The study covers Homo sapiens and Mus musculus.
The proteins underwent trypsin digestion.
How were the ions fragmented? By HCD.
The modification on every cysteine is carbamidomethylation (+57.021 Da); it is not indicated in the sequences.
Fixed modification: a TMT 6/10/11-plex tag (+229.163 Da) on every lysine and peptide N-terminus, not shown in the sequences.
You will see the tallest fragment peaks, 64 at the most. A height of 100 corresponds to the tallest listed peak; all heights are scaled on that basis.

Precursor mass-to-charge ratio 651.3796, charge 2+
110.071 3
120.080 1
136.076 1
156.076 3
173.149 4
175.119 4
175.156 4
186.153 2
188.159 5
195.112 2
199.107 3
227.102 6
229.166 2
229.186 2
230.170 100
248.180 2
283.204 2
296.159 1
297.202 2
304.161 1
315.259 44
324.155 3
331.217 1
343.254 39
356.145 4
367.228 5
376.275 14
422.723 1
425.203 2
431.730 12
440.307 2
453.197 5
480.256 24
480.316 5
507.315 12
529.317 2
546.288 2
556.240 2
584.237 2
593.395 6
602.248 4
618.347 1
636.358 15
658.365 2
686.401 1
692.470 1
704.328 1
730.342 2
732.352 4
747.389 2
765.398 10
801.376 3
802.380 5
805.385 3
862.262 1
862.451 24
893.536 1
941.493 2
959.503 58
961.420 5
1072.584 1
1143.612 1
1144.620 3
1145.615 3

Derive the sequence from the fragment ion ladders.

The 2+ precursor ion, m/z 651.3796, has neutral mass 1300.745 Da.

y ladder as read from the C-terminus, with water plus a proton (19.018) as the base:
y1 376.275: +357.257 = K(+229.16)
y2 507.315: +131.040 = M
y3 636.358: +129.043 = E
y4 765.398: +129.040 = E
y5 862.451: +97.053 = P
y6 959.503: +97.052 = P
Mass difference, last y ion to MH+: 342.25 = L/I with the terminal +229.16

b ladder, read from the N-terminal end, beginning with a proton (1.007):
b1 343.254: +342.247 = L/I with the terminal +229.16
b2 440.307: +97.053 = P

Peptide match IPPEEMK; calc. mass 1300.747 Da. The ladders do not distinguish L from I.

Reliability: 99%
Interpreted peaks: 376.275 y1, 507.315 y2, 636.358 y3, 765.398 y4, 862.451 y5, 431.730 y5++, 959.503 y6, 480.256 y6++, 343.254 b1, 440.307 b2, 618.347 y3-H2O, 747.389 y4-H2O, 422.723 y5-H2O++, 941.493 y6-H2O, 315.259 a1, 195.112 internal PP, 199.107 internal PE-CO, 227.102 internal PE, 324.155 internal PPE, 356.145 internal PEE, 453.197 internal PPEE, 584.237 internal PPEEM, 230.170 intact tag